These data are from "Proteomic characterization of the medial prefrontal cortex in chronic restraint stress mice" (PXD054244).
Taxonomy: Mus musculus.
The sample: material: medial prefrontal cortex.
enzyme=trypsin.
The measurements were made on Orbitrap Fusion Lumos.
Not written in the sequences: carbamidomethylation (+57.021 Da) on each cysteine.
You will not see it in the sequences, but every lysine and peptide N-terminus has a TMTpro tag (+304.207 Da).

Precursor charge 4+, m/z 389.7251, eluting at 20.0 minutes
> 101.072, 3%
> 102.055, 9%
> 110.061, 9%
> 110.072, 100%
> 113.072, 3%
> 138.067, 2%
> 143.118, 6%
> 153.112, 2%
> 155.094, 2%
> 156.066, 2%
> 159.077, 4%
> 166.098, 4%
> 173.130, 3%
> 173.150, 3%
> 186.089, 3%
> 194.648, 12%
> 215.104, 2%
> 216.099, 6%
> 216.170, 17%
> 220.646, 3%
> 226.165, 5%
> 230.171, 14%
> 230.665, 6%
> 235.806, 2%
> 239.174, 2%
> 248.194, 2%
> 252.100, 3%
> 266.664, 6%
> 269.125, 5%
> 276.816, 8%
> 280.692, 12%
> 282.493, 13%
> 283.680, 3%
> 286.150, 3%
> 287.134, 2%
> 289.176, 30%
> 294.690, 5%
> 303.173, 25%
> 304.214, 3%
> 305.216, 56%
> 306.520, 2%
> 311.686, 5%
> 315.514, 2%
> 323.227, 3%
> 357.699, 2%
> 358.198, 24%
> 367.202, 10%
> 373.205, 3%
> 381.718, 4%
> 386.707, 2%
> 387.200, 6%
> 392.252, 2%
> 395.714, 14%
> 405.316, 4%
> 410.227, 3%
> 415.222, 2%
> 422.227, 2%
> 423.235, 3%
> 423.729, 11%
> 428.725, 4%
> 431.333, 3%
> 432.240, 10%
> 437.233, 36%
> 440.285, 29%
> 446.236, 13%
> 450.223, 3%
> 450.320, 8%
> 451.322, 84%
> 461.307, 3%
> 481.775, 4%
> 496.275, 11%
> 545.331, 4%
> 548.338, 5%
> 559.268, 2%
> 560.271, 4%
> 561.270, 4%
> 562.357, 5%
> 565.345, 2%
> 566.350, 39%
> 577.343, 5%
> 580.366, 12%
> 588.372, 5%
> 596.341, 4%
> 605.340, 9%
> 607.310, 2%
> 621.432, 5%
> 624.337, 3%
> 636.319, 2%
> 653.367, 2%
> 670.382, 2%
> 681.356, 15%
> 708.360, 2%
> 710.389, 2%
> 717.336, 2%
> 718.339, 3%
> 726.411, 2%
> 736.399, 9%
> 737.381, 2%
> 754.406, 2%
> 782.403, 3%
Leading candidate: HYQGTVDK (probable)
Calculated monoisotopic mass: 1554.8651 Da
Precursor mass error: +3.9 ppm
Intensity explained: 52%
Bond coverage: 6 of 7
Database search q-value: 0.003
From protein: Syntaxin-binding protein 1 (Stxbp1, O08599)
Location: 357-364
Species: Mus musculus
Order not shown by the fragments: H1-Y2
Peak assignments:
Imm-Q	101.072
Imm-H	110.072
GT internal	159.077
QG internal	186.089
VD internal	215.104
y1++	226.165
QGT-H2O internal	269.125
y2++	283.680
QGT internal	287.134
b2++	303.173
whole tag	305.216
b3-H2O++	358.198
b3++	367.202
b4-H2O++	386.707
b4-NH3++	387.200
b4++	395.714
b5-H2O++	437.233
b5++	446.236
y1	451.322
y2-H2O	548.338
y2	566.350
a2	577.343
b2	605.340